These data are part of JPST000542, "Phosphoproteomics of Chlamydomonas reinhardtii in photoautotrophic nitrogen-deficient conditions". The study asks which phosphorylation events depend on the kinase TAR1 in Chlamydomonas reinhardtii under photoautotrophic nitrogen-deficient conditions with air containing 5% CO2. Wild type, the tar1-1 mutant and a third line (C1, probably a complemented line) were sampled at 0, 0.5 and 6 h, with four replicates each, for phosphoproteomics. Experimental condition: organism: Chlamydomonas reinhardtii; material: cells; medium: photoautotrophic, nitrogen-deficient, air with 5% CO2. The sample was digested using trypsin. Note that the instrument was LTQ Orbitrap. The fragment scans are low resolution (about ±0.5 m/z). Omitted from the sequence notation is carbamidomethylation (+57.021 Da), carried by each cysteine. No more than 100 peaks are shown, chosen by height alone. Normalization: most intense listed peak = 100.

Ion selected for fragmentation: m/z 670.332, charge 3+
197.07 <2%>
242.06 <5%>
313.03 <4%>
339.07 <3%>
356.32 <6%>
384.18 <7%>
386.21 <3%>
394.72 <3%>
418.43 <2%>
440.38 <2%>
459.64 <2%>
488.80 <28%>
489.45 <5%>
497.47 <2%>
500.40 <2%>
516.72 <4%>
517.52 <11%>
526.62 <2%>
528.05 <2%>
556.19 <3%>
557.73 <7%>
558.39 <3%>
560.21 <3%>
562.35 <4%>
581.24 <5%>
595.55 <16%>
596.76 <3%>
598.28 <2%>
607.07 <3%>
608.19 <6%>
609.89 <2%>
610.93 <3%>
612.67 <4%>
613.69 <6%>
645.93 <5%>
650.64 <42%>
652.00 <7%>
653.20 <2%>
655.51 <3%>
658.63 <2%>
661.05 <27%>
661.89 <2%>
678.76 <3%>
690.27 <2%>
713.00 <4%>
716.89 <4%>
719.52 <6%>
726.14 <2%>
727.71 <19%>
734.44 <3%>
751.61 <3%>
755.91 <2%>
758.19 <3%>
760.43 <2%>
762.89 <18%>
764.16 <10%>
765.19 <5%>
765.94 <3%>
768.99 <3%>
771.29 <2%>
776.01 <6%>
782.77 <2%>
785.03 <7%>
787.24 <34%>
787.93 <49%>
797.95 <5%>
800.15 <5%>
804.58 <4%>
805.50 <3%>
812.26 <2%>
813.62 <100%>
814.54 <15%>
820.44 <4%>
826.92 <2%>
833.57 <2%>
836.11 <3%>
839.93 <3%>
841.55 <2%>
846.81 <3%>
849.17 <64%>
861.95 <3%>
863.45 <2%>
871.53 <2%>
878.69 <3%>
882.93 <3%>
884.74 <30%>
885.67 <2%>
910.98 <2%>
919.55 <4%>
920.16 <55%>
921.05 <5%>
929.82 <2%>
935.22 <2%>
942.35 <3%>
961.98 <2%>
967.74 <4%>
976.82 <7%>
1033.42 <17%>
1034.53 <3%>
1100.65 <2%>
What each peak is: b3 242.06; b4 313.03; b5 384.18; y10²⁺ 488.80; b11²⁺ 517.52; b7 556.19; y12²⁺ 595.55; y7 655.51; b16-H3PO4²⁺ 713.00; y14²⁺ 727.71; y15²⁺ 785.03; y16²⁺ 813.62; b9 820.44; y17²⁺ 849.17; y18²⁺ 884.74; y19²⁺ 920.16; b11 1033.42
Suggested sequence: AVAAAGDYTGRPGS[+79.9663]APAAVVK
Conf.: 98%
Calculated monoisotopic mass: 2007.9779 Da
Intensity explained: 46%
Cleavages seen: 9 of 20
Stretches of unproven order: A1-V2, Y8-T9, G10-R11, P12-S14, A15-K21